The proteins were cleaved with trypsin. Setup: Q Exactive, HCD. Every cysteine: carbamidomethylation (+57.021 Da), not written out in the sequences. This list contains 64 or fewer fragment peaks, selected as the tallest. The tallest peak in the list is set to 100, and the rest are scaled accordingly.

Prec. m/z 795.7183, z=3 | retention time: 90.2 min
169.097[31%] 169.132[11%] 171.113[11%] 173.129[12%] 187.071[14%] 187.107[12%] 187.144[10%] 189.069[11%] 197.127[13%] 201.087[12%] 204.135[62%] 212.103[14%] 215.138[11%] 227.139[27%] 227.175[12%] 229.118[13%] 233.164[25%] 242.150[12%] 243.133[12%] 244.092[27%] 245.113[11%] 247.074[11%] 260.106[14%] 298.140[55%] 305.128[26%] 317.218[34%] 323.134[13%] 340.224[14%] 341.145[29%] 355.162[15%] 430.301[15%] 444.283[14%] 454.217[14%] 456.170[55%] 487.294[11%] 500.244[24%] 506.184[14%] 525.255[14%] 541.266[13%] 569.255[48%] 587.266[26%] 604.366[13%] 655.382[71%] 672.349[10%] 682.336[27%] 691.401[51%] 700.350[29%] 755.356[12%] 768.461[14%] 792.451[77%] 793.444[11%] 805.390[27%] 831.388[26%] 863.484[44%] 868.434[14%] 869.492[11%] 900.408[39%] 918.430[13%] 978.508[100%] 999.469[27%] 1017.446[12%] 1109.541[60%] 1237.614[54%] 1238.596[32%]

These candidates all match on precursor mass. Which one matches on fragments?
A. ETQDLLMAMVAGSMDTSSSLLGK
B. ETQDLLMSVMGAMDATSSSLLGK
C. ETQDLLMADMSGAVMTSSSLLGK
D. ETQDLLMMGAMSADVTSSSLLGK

Candidate B.

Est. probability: 0.99
What each peak is: internal LG = 171.11; internal DA = 187.07; y2-NH3 = 187.11; internal MG = 189.07; y2 = 204.14; internal LL = 227.18; internal DL = 229.12; internal QD = 244.09; internal MD = 247.07; internal MGA = 260.11; y3 = 317.22; b3-H2O = 341.15; y4 = 430.30; b4-H2O = 456.17; b5-H2O = 569.26; b5 = 587.27; y6 = 604.37; b6-H2O = 682.34; y7 = 691.40; b6 = 700.35; y8 = 792.45; b7 = 831.39; y9 = 863.48; b8-H2O = 900.41; b8 = 918.43; y10 = 978.51; b9-H2O = 999.47; y11 = 1109.54; y13 = 1237.61